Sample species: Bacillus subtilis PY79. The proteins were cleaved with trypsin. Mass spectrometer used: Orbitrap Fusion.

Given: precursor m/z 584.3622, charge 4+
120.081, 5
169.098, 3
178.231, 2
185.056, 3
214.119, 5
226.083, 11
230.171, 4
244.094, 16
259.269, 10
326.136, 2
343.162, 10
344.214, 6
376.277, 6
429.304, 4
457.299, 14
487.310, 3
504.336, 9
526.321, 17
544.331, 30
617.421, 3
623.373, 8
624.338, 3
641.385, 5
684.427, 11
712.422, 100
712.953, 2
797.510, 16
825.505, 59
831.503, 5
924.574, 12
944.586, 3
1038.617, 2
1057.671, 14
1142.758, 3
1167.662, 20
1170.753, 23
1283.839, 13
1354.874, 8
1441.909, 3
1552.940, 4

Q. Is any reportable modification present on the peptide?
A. Yes, this peptide carries a TMT 6/10/11-plex tag on the N-terminus, a TMT 6/10/11-plex tag on K1 and a TMT 6/10/11-plex tag on K14.

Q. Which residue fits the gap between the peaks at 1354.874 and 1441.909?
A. The difference is 87.035, which corresponds to serine (S), residue mass 87.032.

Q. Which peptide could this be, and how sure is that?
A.
1. (tmt)-K(tmt)EDILLLASEFIQK(tmt) (0.99)

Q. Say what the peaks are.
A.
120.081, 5 [immonium F]
169.098, 3 [unknown]
178.231, 2 [unknown]
185.056, 3 [unknown]
214.119, 5 [unknown]
226.083, 11 [unknown]
230.171, 4 [tag ion]
244.094, 16 [unknown]
259.269, 10 [unknown]
326.136, 2 [unknown]
343.162, 10 [unknown]
344.214, 6 [unknown]
376.277, 6 [y1]
429.304, 4 [unknown]
457.299, 14 [unknown]
487.310, 3 [y2-NH3]
504.336, 9 [y2]
526.321, 17 [unknown]
544.331, 30 [unknown]
617.421, 3 [y3]
623.373, 8 [unknown]
624.338, 3 [unknown]
641.385, 5 [unknown]
684.427, 11 [unknown]
712.422, 100 [unknown]
712.953, 2 [unknown]
797.510, 16 [unknown]
825.505, 59 [unknown]
831.503, 5 [b3]
924.574, 12 [unknown]
944.586, 3 [b4]
1038.617, 2 [unknown]
1057.671, 14 [b5]
1142.758, 3 [a6]
1167.662, 20 [unknown]
1170.753, 23 [b6]
1283.839, 13 [b7]
1354.874, 8 [b8]
1441.909, 3 [b9]
1552.940, 4 [b10-H2O]

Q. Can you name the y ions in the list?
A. y1, y2 and y3.

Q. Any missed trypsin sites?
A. Missed cleavages: 1; C-terminal to K1.

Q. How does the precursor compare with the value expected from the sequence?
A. The error is +0.8 ppm, given a calculated m/z of 584.3617.